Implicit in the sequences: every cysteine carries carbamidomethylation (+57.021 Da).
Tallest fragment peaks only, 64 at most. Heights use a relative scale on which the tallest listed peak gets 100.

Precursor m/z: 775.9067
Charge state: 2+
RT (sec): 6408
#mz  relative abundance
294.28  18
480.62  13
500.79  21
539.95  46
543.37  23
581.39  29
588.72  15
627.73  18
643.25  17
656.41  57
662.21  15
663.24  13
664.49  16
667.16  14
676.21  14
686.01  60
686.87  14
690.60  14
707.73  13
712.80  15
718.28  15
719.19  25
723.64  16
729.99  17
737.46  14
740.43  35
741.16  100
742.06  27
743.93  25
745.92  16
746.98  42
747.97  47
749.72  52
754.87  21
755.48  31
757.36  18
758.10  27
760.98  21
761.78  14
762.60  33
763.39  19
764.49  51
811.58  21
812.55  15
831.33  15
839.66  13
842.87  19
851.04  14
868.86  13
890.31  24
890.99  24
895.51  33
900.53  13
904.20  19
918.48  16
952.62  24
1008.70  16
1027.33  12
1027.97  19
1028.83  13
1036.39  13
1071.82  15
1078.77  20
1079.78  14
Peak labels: 294.28 = y2 | 581.39 = y5 | 895.51 = y8 | 1008.70 = y9 | 543.37 = b5 | 656.41 = b6 | 1071.82 = b10 | 952.62 = b9-H2O
Top hit: (+43.01)-LSVEALNSLTGEFK
Reliability: 25%
Measured neutral mass: 1549.799 Da

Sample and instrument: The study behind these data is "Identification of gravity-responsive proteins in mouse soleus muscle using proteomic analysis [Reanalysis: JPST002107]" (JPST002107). The sample material stems from Mus musculus. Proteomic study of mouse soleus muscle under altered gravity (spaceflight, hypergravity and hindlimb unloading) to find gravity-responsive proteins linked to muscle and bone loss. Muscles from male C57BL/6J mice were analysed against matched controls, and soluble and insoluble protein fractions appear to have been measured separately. Experimental condition: strain: C57BL/6J; material: soleus muscle; treatment: hypergravity. Protease: trypsin. Recorded on LTQ Orbitrap Elite. Fragment masses are of low resolution, good to about 0.5 m/z.